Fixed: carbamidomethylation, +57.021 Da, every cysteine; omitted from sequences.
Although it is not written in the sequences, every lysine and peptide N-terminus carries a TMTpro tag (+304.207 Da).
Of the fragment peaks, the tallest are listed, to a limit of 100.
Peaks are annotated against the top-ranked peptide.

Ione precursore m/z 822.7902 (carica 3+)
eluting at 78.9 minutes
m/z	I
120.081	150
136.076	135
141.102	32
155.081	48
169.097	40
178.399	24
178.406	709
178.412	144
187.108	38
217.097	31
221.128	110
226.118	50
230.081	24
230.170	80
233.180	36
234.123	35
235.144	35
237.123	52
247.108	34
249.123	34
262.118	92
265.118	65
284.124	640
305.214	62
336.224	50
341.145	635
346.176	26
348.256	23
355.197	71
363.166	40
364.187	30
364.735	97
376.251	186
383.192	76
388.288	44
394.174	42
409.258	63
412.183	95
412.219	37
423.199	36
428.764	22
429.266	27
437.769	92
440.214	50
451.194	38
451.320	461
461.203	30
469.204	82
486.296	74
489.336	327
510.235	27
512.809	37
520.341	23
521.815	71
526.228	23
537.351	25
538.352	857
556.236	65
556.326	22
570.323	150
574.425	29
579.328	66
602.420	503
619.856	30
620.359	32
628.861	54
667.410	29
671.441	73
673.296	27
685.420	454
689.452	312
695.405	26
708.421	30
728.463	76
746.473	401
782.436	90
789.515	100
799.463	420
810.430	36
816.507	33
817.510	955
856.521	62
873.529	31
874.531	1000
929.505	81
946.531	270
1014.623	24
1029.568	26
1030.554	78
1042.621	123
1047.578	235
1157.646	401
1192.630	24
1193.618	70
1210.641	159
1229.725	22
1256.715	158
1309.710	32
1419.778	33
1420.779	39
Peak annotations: [(451.320, "y1 +K"), (538.352, "y2 +S"), (685.420, "y3 +F"), (799.463, "y4 +N"), (946.531, "y5 +F"), (1047.578, "y6 +T"), (1210.641, "y7 +Y"), (1309.710, "y8 +V"), (376.251, "b1 +A"), (489.336, "b2 +L"), (602.420, "b3 +L"), (689.452, "b4 +S"), (746.473, "b5 +G"), (817.510, "b6 +A"), (874.531, "b7 +G"), (1042.621, "b9 +PA"), (1157.646, "b10 +D"), (1256.715, "b11 +V"), (1419.778, "b12 +Y"), (520.341, "y2-18"), (667.410, "y3-18"), (782.436, "y4-17"), (929.505, "y5-17"), (1029.568, "y6-18"), (1030.554, "y6-17"), (1192.630, "y7-18"), (1193.618, "y7-17"), (671.441, "b4-18"), (728.463, "b5-18"), (856.521, "b7-18"), (348.256, "a1"), (574.425, "a3"), (789.515, "a6"), (1014.623, "a9"), (141.102, "internal-PA-28"), (155.081, "internal-GP"), (169.097, "internal-PA"), (221.128, "internal-TF-28"), (226.118, "internal-AGP"), (234.123, "internal-FN-28"), (237.123, "internal-YT-28"), (247.108, "internal-YT-18"), (249.123, "internal-TF"), (262.118, "internal-FN"), (265.118, "internal-YT"), (284.124, "internal-PAD"), (341.145, "internal-GPAD"), (346.176, "internal-VYT-18"), (363.166, "internal-TFN"), (364.187, "internal-VYT"), (383.192, "internal-PADV"), (510.235, "internal-TFNF"), (526.228, "internal-YTFN"), (120.081, "F immonium"), (136.076, "Y immonium"), (305.214, "intact tag"), (1420.779, "b12+i")]
Sequence: ALLSGAGPADVYTFNFSK
Match confidence: 0.99
Other possibilities: none
Chemical formula: C102[13C]14H178N22[15N]4O32; Precursor error: +1.5 ppm; Intensity explained: 79%; Bonds covered: 16 of 17; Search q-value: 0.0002; Organism: Homo sapiens; Order taken from the database: P8-A9

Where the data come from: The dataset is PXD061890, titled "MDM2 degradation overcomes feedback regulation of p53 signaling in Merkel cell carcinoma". Origin (species): Homo sapiens. Digestion enzyme: trypsin. How were the spectra acquired? On Orbitrap Fusion Lumos, using HCD.